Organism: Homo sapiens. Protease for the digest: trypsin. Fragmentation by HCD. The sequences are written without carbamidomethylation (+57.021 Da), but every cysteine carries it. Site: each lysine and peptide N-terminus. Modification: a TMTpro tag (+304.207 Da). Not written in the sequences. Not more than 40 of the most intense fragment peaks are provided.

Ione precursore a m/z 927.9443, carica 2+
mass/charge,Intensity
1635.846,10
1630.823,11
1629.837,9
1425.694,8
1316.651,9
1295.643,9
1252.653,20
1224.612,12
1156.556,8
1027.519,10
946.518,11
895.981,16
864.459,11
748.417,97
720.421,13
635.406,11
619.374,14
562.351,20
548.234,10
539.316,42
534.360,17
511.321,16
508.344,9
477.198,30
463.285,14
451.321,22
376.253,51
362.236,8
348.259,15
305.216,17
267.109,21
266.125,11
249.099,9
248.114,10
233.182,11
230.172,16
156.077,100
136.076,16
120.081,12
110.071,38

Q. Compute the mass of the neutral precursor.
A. Subtract 1.00728 from the m/z and multiply the result by 2: 1853.874 Da.

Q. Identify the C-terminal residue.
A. H = histidine.

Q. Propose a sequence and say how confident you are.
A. GTVGEPTYDAEFQH
ID confidence: near certain

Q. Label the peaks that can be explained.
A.
mz,ion
110.071,imm H
120.081,imm F
136.076,imm Y
156.077,y1
266.125,y2-H2O
267.109,y2-NH3
305.216,intact tag
362.236,b1
463.285,b2
477.198,internal-PTYD
534.360,a3
548.234,internal-PTYDA
562.351,b3
619.374,b4
720.421,a5
748.417,b5
946.518,b7
1224.612,b9
1295.643,b10

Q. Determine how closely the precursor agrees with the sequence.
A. We calculate m/z 927.9451, so the error is -0.9 ppm.

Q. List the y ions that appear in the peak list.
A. y1.